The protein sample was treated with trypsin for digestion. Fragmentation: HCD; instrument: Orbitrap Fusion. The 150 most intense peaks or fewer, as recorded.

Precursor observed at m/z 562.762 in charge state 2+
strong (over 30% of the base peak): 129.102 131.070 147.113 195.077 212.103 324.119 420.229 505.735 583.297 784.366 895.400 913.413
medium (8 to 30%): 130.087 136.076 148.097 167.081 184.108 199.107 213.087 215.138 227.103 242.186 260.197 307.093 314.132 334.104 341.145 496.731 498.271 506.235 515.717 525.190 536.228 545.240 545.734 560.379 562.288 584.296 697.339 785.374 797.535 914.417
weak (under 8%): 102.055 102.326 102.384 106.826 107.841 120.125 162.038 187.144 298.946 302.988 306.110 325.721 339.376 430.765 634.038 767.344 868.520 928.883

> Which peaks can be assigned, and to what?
{"147.113": "y(1) +K", "260.197": "y(2) +L", "420.229": "y(3) +C[Carbamidomethyl]", "583.297": "y(4) +Y", "697.339": "y(5) +N", "784.366": "y(6) +S", "913.413": "y(7) +E", "505.735": "y(8)²⁺ +P", "212.103": "b(2) +NP", "341.145": "b(3) +E", "129.102": "y(1)-H2O", "130.087": "y(1)-NH3", "242.186": "y(2)-H2O", "767.344": "y(6)-NH3", "895.400": "y(7)-H2O", "496.731": "y(8)-H2O²⁺", "195.077": "b(2)-NH3", "324.119": "b(3)-NH3", "525.190": "b(5)-NH3", "184.108": "a(2)", "199.107": "int PE-CO", "227.103": "int PE", "102.055": "imm. E", "136.076": "imm. Y", "506.235": "y(8)²⁺ iso1", "584.296": "y(4) iso1", "785.374": "y(6) iso1", "914.417": "y(7) iso1"}

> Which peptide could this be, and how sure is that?
NPESNYC[Carbamidomethyl]LK (prob. 0.90)

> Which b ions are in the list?
b2 and b3.

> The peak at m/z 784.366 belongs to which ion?
Peak m/z 784.366 -> y(6): the last 6 residues (SNYCLK), charge 1+.